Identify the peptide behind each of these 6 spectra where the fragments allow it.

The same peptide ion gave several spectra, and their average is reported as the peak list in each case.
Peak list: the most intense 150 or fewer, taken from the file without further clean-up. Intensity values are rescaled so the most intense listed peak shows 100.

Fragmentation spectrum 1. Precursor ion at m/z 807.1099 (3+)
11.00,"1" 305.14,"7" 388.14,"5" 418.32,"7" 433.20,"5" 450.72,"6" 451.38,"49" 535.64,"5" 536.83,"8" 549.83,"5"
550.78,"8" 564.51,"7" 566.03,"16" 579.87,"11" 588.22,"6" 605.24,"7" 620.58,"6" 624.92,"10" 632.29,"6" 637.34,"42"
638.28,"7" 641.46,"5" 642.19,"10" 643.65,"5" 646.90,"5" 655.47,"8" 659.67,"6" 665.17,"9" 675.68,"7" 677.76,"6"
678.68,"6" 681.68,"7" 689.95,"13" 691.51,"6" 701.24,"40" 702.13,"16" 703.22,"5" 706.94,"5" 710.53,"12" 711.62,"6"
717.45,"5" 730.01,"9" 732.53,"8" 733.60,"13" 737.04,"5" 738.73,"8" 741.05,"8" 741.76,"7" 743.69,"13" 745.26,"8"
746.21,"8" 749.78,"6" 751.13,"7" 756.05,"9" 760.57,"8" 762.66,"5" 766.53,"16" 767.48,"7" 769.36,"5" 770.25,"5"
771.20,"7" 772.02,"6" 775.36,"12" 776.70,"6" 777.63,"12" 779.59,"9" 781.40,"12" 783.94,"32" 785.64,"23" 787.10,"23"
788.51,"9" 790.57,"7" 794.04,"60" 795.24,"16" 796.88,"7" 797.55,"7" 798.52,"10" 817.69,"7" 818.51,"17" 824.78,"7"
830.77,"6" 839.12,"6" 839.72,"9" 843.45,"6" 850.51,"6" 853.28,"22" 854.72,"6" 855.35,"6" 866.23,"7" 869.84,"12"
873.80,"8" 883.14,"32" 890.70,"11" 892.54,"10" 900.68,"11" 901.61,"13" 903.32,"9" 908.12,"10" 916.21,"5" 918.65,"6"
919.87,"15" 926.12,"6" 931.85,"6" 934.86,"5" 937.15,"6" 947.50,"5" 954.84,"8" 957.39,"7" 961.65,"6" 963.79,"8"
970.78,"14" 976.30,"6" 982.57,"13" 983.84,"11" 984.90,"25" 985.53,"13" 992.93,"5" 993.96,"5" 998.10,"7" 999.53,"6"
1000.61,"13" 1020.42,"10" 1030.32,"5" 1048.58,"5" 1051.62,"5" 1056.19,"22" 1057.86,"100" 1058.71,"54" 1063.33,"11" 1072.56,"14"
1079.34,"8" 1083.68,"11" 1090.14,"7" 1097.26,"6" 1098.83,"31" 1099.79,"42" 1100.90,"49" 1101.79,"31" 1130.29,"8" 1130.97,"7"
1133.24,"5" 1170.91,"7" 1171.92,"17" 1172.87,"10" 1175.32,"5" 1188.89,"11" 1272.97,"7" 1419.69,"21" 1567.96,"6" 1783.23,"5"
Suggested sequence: (+304.21)-IVANVVGDVTM(+15.99)FSEWK(+304.21)
Reliability: very strong
Modified residues: an iTRAQ 8-plex tag on the N-terminus, oxidation on M11 and an iTRAQ 8-plex tag on K16 | Bonds covered: 10 of 15 | From protein: Aspartate aminotransferase, chloroplastic (ASP5, P46248)
Peak annotations: 451.38: y1+, 637.34: y2+, 766.53: y3+, 853.28: y4+, 1000.61: y5+, 624.92: y7++, 760.57: y10++, 418.32: b1+, 588.22: b3+, 900.68: b6+, 1072.56: b8+, 536.83: b8++, 1419.69: b11+, 710.53: b11++, 783.94: b12++, 984.90: b15++, 982.57: y5-H2O+, 701.24: b11-H2O++, 818.51: b13-H2O++, 883.14: b14-H2O++, 638.28: y2+ isotope, 767.48: y3+ isotope

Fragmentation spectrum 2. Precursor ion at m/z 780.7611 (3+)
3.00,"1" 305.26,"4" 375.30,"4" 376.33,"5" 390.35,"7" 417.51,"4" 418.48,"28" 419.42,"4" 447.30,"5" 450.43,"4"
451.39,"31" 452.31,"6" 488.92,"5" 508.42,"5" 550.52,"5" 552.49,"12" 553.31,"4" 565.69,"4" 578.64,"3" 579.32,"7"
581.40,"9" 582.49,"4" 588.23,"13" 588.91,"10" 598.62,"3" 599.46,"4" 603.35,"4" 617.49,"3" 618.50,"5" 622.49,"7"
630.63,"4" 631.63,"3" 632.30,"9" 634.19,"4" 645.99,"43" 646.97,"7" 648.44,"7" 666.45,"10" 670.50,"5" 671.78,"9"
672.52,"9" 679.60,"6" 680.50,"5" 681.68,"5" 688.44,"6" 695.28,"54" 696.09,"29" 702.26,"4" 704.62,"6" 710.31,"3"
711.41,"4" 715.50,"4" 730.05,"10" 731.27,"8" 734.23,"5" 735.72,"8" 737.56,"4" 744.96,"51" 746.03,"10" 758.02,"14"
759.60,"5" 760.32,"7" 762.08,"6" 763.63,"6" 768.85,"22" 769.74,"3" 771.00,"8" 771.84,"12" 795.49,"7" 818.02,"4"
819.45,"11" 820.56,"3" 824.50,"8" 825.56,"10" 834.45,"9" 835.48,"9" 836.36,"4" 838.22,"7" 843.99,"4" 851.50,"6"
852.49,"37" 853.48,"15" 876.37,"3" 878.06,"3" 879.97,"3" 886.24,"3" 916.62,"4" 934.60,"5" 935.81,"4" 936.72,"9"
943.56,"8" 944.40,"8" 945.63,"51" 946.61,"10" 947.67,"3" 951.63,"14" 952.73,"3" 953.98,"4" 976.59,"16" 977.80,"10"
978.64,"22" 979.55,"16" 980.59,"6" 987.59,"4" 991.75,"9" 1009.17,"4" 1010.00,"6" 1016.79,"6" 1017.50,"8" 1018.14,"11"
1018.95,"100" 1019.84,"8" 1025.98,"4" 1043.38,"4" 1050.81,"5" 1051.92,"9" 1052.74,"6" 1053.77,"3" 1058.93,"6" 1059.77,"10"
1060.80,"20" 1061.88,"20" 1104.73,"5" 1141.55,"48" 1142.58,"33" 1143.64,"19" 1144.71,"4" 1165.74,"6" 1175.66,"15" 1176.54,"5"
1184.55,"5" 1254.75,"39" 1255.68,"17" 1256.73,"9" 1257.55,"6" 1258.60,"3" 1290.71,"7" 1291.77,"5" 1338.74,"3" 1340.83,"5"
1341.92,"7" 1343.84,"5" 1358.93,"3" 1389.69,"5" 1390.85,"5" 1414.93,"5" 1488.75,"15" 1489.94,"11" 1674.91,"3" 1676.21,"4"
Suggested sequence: (+304.21)-AAVAAMGDLADVVGENTK(+304.21)
Reliability: very strong
Modified residues: an iTRAQ 8-plex tag on the N-terminus and an iTRAQ 8-plex tag on K18 | Bonds covered: 16 of 17
Peak annotations: 451.39: y1+, 552.49: y2+, 666.45: y3+, 795.49: y4+, 852.49: y5+, 951.63: y6+, 1165.74: y8+, 376.33: b1+, 447.30: b2+, 617.49: b4+, 688.44: b5+, 819.45: b6+, 876.37: b7+, 991.75: b8+, 1104.73: b9+, 1175.66: b10+, 588.23: b10++, 1290.71: b11+, 645.99: b11++, 1389.69: b12+, 695.28: b12++, 1488.75: b13+, 744.96: b13++, 1674.91: b15+, 945.63: b17++, 648.44: y3-H2O+, 834.45: y5-H2O+, 835.48: y5-NH3+, 936.72: b17-H2O++, 452.31: y1+ isotope, 553.31: y2+ isotope, 820.56: b6+ isotope, 836.36: y5-NH3+ isotope, 853.48: y5+ isotope, 952.73: y6+ isotope, 1176.54: b10+ isotope, 1291.77: b11+ isotope, 1390.85: b12+ isotope, 1489.94: b13+ isotope

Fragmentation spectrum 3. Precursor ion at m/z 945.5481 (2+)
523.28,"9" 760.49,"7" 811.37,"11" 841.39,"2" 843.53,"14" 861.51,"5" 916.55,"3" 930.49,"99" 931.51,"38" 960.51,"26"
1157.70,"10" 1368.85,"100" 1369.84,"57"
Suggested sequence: (+304.21)-ALGVDTVPVLVGPVSY
Reliability: strong
Modified residues: an iTRAQ 8-plex tag on the N-terminus | Bonds covered: 4 of 15 | From protein: 5-methyltetrahydropteroyltriglutamate--homocysteine methyltransferase 1 (MS1, O50008)
Peak annotations: 930.49: y9+, 760.49: b5+, 861.51: b6+, 960.51: b7+, 1368.85: b11+, 843.53: b6-H2O+, 931.51: y9+ isotope, 1369.84: b11+ isotope

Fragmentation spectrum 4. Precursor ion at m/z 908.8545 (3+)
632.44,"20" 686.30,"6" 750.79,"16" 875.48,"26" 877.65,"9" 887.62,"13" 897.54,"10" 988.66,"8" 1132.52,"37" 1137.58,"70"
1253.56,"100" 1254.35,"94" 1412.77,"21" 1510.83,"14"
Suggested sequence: (+304.21)-TILGSVGAETEDSQIELLLK(+304.21)
Reliability: weak
Peak annotations: 632.44: b3+, 875.48: b6+, 1132.52: b9+, 1137.58: b19++

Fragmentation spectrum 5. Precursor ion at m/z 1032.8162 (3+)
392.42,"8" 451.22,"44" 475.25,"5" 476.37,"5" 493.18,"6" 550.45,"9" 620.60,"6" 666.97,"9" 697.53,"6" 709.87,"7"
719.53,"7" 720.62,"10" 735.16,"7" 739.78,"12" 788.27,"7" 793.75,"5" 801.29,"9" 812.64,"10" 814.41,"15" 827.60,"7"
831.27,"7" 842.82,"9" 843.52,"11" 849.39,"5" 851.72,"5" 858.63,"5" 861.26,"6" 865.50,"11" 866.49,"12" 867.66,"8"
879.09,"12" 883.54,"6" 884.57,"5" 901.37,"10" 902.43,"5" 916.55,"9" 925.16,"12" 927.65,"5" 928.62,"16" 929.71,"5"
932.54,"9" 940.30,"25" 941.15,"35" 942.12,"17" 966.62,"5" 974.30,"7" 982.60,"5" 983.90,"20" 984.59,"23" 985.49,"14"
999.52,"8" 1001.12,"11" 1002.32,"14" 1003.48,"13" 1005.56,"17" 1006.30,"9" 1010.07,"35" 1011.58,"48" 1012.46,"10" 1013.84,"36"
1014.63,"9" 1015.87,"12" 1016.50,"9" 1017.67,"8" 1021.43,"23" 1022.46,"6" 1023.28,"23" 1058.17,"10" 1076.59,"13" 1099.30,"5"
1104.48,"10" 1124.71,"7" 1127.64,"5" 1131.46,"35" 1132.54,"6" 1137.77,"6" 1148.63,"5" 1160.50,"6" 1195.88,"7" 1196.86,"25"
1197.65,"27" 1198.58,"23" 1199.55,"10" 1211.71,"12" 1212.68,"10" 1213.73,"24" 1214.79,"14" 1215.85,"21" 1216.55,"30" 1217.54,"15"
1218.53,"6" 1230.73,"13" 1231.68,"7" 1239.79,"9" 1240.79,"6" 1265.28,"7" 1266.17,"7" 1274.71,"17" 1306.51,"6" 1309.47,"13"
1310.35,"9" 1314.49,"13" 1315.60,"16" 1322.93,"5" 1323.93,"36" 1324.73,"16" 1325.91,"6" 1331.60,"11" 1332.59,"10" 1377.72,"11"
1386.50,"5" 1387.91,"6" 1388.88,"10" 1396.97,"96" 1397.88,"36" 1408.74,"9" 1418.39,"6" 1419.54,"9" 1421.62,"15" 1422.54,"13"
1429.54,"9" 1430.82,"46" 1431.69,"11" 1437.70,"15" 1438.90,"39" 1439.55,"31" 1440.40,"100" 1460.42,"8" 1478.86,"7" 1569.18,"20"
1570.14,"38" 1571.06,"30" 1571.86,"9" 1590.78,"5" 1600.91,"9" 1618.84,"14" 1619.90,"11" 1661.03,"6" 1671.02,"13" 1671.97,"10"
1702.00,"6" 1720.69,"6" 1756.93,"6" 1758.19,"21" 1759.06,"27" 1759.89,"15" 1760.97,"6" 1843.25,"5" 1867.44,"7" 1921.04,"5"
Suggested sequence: (+304.21)-C(+57.02)SDFSTTIDSSLTM(+15.99)VM(+15.99)GDDM(+15.99)VK(+304.21)
Reliability: very strong
Modified residues: an iTRAQ 8-plex tag on the N-terminus, carbamidomethylation on C1, oxidation on M14, oxidation on M16, oxidation on M20 and an iTRAQ 8-plex tag on K22 | Bonds covered: 14 of 21 | From protein: Glyceraldehyde-3-phosphate dehydrogenase GAPA1, chloroplastic (GAPA1, P25856)
Peak annotations: 451.22: y1+, 550.45: y2+, 697.53: y3+, 984.59: y6+, 1131.46: y7+, 1230.73: y8+, 1377.72: y9+, 739.78: y10++, 941.15: y14++, 1215.85: y19++, 814.41: b4+, 901.37: b5+, 1002.32: b6+, 1216.55: b8+, 1331.60: b9+, 1618.84: b12+, 983.90: b15++, 1323.93: b21++, 1076.59: b17-H2O++, 902.43: b5+ isotope, 985.49: y6+ isotope, 1132.54: y7+ isotope, 1217.54: b8+ isotope, 1231.68: y8+ isotope, 1332.59: b9+ isotope, 1619.90: b12+ isotope

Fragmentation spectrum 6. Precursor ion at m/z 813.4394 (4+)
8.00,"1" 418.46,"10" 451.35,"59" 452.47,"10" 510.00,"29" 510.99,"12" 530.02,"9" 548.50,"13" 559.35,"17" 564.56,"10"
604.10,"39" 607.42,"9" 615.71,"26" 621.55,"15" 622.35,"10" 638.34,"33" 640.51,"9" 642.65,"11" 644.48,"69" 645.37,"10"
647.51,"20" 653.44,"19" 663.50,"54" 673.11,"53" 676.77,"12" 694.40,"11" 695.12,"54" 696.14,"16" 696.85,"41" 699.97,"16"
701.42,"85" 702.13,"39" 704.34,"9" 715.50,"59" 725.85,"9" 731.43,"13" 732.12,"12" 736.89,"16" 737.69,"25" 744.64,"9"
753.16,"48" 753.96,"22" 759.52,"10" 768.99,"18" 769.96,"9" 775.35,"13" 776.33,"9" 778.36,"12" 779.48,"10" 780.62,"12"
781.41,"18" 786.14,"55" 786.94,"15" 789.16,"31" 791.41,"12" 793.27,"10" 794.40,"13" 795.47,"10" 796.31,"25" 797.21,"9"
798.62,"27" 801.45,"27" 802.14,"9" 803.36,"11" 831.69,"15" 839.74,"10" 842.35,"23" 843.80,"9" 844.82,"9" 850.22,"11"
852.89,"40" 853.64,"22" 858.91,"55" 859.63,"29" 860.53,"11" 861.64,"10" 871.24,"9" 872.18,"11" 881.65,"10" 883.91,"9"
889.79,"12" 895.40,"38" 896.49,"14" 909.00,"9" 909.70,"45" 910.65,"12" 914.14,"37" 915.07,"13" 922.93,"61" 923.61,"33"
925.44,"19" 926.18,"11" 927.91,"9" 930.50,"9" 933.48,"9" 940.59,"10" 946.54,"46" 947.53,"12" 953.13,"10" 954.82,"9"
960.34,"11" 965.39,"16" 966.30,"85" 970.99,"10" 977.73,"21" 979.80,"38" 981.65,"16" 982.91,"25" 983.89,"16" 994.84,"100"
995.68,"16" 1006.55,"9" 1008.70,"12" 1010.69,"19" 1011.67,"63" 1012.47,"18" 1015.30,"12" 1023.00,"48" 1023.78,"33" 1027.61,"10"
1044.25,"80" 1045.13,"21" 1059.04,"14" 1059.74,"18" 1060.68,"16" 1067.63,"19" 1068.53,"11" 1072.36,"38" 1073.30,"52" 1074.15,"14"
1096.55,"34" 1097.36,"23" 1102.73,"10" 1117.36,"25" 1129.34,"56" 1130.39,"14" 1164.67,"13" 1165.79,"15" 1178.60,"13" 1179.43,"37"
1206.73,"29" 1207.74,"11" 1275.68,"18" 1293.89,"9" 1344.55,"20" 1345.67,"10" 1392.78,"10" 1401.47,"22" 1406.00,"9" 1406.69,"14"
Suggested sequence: (+304.21)-IGQDLDLFSIQDEAGGGLVFWHPK(+304.21)
Reliability: very strong
Modified residues: an iTRAQ 8-plex tag on the N-terminus and an iTRAQ 8-plex tag on K24 | Bonds covered: 13 of 23 | From protein: Threonine--tRNA ligase, chloroplastic/mitochondrial 2 (EMB2761, F4IFC5)
Peak annotations: 451.35: y1+, 548.50: y2+, 644.48: y8++, 673.11: y9++, 801.45: y12++, 858.91: y13++, 922.93: y14++, 979.80: y15++, 1023.00: y16++, 1096.55: y17++, 946.54: b6+, 1059.74: b7+, 1206.73: b8+, 1406.69: b10+, 925.44: b14++, 1067.63: b18++, 1275.68: b9-H2O+, 701.42: y10++ or b4-NH3+, 452.47: y1+ isotope, 947.53: b6+ isotope, 1060.68: b7+ isotope, 1207.74: b8+ isotope

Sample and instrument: Sample: Arabidopsis thaliana. Fragmented by CID. Expect fragment mass errors of up to 0.5 m/z.